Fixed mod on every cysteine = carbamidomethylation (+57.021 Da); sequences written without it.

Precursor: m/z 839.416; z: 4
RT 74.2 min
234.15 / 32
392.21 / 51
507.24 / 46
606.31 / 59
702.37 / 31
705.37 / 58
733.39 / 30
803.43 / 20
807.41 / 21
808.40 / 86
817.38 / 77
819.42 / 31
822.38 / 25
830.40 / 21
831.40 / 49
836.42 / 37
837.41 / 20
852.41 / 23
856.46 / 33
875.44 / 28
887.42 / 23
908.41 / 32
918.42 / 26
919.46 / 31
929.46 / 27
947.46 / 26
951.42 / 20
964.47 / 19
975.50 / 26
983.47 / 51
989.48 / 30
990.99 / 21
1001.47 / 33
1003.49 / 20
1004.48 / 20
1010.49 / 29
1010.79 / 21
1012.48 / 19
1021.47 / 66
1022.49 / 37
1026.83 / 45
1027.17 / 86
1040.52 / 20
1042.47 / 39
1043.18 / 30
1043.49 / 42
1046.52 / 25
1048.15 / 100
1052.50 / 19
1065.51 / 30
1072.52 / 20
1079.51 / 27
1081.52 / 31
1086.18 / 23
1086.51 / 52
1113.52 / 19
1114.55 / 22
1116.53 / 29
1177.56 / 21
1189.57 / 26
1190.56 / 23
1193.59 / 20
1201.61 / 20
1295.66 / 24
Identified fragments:
- y2 +SK, 234.15
- y4 +GT, 392.21
- y5 +D, 507.24
- y6 +V, 606.31
- y7 +V, 705.37
- y8 +M, 836.42
- y9 +Q, 964.47
- y10 +T, 1065.51
- y18^2, 947.46
- y22^2, 1177.56
- y29^3, 1048.15
- b11, 1201.61
- y16-H2O^2, 837.41
Best candidate: VINDNFGIKEALM(+15.99)TTVHAM(+15.99)TATQMVVDGTSK
Probability correct: 0.80
Next best: VINDNFGIKEALM(+15.99)TTVHAMTATQM(+15.99)VVDGTSK (confidence 0.05)
These differ only in where the modification sits.
From protein: Glyceraldehyde-3-phosphate dehydrogenase (GAP, D7FSU9); Location: 205-235; Observed mass: 3353.635 Da

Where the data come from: The sample comes from Ectocarpus siliculosus. Sample conditions: strain: Ec32; material: histones from isolated nuclei; extract: acid-extracted histones, SDS-PAGE gel band, protease digest. Proteins were cut into peptides with trypsin. The peptide ions were fragmented by HCD; the mass spectrometer was Q Exactive HF-X.